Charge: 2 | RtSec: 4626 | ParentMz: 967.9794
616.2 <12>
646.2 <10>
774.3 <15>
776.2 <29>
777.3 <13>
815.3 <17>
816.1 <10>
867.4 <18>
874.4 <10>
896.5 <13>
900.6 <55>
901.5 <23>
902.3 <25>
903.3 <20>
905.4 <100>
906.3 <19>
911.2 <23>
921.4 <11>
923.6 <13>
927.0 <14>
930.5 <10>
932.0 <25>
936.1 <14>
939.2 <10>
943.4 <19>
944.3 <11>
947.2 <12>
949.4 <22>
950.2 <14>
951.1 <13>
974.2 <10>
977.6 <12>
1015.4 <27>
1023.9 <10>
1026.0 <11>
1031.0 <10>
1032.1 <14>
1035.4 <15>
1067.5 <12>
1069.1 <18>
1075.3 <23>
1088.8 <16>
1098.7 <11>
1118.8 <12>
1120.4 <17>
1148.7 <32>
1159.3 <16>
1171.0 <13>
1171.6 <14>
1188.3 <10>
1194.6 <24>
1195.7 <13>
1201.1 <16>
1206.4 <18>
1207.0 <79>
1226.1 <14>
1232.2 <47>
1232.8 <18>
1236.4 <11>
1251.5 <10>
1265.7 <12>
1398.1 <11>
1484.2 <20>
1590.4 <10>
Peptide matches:
1. VLDVLC[Carbamidomethyl]SLC[Carbamidomethyl]VC[Carbamidomethyl]N[Deamidated]GVAVR | 0.25
2. other | 0.75
Observed mass: 1933.944 Da
Marked peaks: y6 = 616.2 | y7 = 776.2 | y7 isotope = 777.3 | b8 = 900.6 | b8 isotope = 901.5 | y9 = 1035.4 | y10 = 1148.7

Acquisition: Digestion of the proteins employed trypsin. Fragmented using CID. Fragment m/z values are accurate only to about 0.5.